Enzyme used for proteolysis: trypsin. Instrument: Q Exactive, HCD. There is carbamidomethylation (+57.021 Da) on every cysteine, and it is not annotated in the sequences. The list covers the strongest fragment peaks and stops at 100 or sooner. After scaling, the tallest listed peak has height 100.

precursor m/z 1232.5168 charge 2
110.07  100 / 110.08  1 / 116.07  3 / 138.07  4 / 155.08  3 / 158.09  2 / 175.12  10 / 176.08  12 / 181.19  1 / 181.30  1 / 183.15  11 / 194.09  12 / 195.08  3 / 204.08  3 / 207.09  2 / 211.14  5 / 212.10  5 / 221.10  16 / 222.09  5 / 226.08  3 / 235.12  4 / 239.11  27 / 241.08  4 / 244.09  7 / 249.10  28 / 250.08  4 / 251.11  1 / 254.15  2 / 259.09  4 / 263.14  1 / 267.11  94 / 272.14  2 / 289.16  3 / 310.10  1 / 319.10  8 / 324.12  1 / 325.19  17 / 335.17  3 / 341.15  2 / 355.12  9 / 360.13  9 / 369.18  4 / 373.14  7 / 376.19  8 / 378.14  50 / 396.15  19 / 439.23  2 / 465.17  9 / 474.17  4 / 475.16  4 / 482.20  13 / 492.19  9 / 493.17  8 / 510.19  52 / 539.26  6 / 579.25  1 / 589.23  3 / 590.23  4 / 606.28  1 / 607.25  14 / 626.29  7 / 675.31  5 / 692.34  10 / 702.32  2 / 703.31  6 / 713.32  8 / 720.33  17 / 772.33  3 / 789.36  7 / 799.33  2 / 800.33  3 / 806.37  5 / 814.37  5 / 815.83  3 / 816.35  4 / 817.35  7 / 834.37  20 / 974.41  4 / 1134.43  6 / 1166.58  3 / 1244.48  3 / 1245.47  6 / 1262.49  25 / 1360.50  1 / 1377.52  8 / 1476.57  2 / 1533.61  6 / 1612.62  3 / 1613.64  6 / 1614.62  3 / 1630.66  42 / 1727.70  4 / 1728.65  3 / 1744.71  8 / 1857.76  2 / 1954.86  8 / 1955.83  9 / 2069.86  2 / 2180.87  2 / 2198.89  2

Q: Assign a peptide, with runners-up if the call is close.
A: HEENPINPGVDQCCTSSYSNR 0.99

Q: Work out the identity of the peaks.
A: 110.07 [H immonium] | 155.08 [PG internal] | 158.09 [y1-NH3] | 175.12 [y1] | 183.15 [PI-CO internal] | 211.14 [PI internal] | 212.10 [NP internal] | 226.08 [EN-H2O internal] | 239.11 [a2] | 241.08 [EE-H2O internal] | 244.09 [EN internal] | 249.10 [b2-H2O] | 254.15 [PGV internal] | 259.09 [EE internal] | 267.11 [b2] | 272.14 [y2-NH3] | 289.16 [y2] | 325.19 [NPI internal] | 341.15 [ENP internal] | 355.12 [EEN-H2O internal] | 369.18 [PGVD internal] | 373.14 [EEN internal] | 376.19 [y3] | 378.14 [b3-H2O] | 396.15 [b3] | 439.23 [NPIN internal] | 482.20 [a4] | 492.19 [b4-H2O] | 493.17 [b4-NH3] | 510.19 [b4] | 539.26 [y4] | 589.23 [b5-H2O] | 607.25 [b5] | 626.29 [y5] | 692.34 [a6] | 702.32 [b6-H2O] | 703.31 [b6-NH3] | 713.32 [y6] | 720.33 [b6] | 814.37 [y7] | 815.83 [y14++] | 817.35 [b7-NH3] | 834.37 [b7] | 974.41 [y8] | 1134.43 [y9] | 1244.48 [y10-H2O] | 1245.47 [y10-NH3] | 1262.49 [y10] | 1360.50 [y11-NH3] | 1377.52 [y11] | 1476.57 [y12] | 1533.61 [y13] | 1613.64 [y14-NH3] | 1630.66 [y14] | 1744.71 [y15]

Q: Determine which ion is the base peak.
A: m/z 110.07 is H immonium: the immonium ion of histidine.